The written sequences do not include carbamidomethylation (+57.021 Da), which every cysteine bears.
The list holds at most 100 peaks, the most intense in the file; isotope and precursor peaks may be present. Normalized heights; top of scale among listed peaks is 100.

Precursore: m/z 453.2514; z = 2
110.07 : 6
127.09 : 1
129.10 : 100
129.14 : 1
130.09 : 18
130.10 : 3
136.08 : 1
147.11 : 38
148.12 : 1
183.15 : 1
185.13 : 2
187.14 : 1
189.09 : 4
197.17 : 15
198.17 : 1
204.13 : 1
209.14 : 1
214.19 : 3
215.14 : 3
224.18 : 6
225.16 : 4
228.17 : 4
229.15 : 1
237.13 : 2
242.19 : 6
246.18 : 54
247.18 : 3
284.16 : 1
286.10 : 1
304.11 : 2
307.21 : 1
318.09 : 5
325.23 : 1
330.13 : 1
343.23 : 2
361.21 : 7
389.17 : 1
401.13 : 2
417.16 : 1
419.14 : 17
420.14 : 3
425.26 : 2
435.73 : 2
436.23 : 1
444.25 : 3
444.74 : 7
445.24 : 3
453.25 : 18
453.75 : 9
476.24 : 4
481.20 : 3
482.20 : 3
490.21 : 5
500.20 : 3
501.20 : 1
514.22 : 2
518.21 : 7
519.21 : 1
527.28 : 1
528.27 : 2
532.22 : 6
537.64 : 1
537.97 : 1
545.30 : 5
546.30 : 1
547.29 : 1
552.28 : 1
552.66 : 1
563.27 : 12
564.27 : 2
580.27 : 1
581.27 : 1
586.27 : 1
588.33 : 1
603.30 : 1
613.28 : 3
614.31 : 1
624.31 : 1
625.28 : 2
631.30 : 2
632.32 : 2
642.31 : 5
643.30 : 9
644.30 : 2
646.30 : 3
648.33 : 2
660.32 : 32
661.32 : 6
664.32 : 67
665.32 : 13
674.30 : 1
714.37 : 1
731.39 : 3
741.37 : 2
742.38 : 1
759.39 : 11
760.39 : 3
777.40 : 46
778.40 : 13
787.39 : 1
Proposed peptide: KLTSDDVK, 0.99
Calculated monoisotopic mass: 904.4866 Da; Precursor error: +1.9 ppm; Intensity explained: 83%; Cleavages seen: 7 of 7; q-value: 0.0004; Specificity: one end was not made by the enzyme; Order taken from the database: none
Marked peaks: 129.10 -> y1-H2O; 130.09 -> y1-NH3; 130.10 -> y1-H2O isotope; 147.11 -> y1; 148.12 -> y1 isotope; 187.14 -> int LT-CO; 189.09 -> int TS; 214.19 -> a2; 215.14 -> int LT; 224.18 -> b2-H2O; 225.16 -> b2-NH3; 228.17 -> y2-H2O; 229.15 -> y2-NH3; 242.19 -> b2; 246.18 -> y2; 247.18 -> y2 isotope; 286.10 -> int TSD-H2O; 304.11 -> int TSD; 318.09 -> int SDD; 325.23 -> b3-H2O; 343.23 -> b3; 361.21 -> y3; 419.14 -> int TSDD; 420.14 -> int TSDD isotope; 444.25 -> parent-H2O++; 444.74 -> parent-NH3++; 445.24 -> parent-NH3++ isotope; 453.25 -> parent++; 453.75 -> parent++ isotope; 476.24 -> y4; 528.27 -> b5-NH3; 545.30 -> b5; 546.30 -> b5 isotope; 563.27 -> y5; 564.27 -> y5 isotope; 642.31 -> b6-H2O; 643.30 -> b6-NH3; 644.30 -> b6-NH3 isotope; 660.32 -> b6; 661.32 -> b6 isotope; 664.32 -> y6; 665.32 -> y6 isotope; 731.39 -> a7; 759.39 -> b7; 760.39 -> b7 isotope; 777.40 -> y7; 778.40 -> y7 isotope

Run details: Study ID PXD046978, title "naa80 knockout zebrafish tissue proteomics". The sample comes from Danio rerio. Recorded for this sample: material: gut; genotype: wild type. enzyme=trypsin. For these measurements the instrument was Orbitrap Exploris 480 and fragmentation was done by HCD.